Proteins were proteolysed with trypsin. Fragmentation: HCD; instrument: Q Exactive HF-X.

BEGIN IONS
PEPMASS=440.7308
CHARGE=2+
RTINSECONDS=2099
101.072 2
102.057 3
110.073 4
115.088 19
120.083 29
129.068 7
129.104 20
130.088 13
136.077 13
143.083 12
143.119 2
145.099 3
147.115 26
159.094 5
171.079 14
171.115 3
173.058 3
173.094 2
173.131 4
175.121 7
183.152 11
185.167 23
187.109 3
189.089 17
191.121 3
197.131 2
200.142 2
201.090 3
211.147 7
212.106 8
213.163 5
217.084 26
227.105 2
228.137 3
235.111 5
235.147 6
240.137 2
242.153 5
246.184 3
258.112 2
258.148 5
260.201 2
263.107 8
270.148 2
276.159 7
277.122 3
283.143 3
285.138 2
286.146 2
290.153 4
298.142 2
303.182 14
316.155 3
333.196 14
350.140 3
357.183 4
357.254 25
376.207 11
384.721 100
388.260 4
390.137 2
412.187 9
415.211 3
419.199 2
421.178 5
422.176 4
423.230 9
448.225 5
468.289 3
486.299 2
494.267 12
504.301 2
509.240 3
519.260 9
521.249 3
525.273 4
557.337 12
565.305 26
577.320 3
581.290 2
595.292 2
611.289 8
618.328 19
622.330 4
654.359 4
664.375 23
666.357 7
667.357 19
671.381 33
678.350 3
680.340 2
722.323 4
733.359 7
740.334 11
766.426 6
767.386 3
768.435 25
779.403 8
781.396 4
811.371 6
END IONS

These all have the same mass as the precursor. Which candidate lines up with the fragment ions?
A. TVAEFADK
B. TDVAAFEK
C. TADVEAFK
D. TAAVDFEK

Answer: B

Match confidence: 99%
Ion assignments:
102.057,immonium E
120.083,immonium F
129.104,y1-H2O
130.088,y1-NH3
147.115,y1
189.089,a2
217.084,b2
242.153,VAA internal
258.148,y2-H2O
276.159,y2
286.146,DVA internal
290.153,AAF internal
298.142,b3-H2O
316.155,b3
357.183,DVAA internal
419.199,AAFE internal
423.230,y3
494.267,y4
565.305,y5
664.375,y6
779.403,y7